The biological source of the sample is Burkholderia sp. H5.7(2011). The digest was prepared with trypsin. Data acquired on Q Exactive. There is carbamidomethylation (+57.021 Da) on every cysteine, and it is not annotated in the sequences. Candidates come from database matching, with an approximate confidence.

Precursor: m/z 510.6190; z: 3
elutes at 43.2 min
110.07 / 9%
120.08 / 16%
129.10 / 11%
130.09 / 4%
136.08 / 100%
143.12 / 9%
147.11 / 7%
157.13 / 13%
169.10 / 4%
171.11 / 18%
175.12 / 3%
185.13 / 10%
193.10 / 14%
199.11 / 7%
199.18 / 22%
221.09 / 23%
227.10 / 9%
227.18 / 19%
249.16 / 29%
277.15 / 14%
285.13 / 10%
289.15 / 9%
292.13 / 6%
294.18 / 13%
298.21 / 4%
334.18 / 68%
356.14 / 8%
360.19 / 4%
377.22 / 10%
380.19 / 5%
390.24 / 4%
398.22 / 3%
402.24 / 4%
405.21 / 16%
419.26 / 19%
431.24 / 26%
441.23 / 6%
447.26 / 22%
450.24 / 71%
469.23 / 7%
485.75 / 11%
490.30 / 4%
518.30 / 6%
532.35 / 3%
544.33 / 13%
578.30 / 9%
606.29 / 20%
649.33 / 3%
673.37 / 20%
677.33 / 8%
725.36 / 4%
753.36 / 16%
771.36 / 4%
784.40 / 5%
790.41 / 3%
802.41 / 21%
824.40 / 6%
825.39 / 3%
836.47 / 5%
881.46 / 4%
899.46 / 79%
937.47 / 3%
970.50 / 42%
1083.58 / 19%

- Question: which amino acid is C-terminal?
  K, that is, lysine.

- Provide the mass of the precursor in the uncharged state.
  Take the m/z, subtract 1.00728, multiply what remains by 3, and you get 1528.835 Da.

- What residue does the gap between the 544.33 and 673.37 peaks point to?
  Observed difference: 129.04. Matching residue: glutamate (E). Residue mass: 129.04.

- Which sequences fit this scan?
  - IGYIIAPEELHFK [99%]

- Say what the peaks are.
  Y immonium 136.08, y(7) 899.46, y(7)^2+ 450.24, b(3) 334.18, y(8) 970.50, y(3) 431.24, internal GY 221.09, b(4) 447.26, internal II-CO 199.18, y(6) 802.41, y(5) 673.37, internal PEELH 606.29, y(9) 1083.58, internal II 227.18, a(4) 419.26, b(2) 171.11, F immonium 120.08, internal PEELHF 753.36, internal GY-CO 193.10, y(2)-NH3 277.15, y(4) 544.33, internal IA-CO 157.13, y(2) 294.18, y(8)^2+ 485.75, y(1)-H2O 129.10, internal HF 285.13, internal IA 185.13, H immonium 110.07, a(2) 143.12, internal PE 227.10, internal PEE 356.14, y(1) 147.11, internal PE-CO 199.11, internal PEEL 469.23, y(7)-H2O^2+ 441.23, internal ELH 380.19, y(6)-H2O 784.40, internal AP 169.10, y(7)-H2O 881.46, internal YII 390.24, y(1)-NH3 130.09, internal IIA 298.21, internal LHF 398.22

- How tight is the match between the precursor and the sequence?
  The computed m/z is 510.6169; the error is therefore +4.1 ppm.